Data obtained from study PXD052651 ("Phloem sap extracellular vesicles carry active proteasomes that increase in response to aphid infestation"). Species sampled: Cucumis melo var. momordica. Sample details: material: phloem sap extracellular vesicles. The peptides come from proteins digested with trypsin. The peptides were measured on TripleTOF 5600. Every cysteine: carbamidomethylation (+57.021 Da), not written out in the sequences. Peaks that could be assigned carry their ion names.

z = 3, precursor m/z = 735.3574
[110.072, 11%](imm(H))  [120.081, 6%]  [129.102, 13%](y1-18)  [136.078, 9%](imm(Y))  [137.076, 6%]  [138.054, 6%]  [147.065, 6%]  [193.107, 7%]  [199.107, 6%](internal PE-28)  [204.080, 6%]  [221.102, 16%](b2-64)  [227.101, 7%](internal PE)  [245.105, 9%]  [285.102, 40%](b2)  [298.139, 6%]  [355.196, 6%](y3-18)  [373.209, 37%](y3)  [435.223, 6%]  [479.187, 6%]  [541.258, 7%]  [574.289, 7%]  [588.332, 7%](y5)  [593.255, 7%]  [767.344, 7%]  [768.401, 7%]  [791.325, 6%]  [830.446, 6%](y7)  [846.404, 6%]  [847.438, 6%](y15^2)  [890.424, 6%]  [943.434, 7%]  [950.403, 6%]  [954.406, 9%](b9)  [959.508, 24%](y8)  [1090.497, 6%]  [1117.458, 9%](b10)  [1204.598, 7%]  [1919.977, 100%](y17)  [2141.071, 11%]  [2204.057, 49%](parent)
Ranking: {"HM(ox)PEVGSAEYKELESKPEK": "highly likely, 90%"}
Mods: oxidation on M2
Calculated mass: 2203.0467 Da
Precursor error: +1.7 ppm
Matched intensity: 70%
Backbone bonds with an ion: 8 of 18
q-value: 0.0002
Precursor neutral mass: 2203.050 Da
Order not shown by the fragments: H1-M2, P3-E4, V5-E9, L13-E14, S15-K16, P17-K19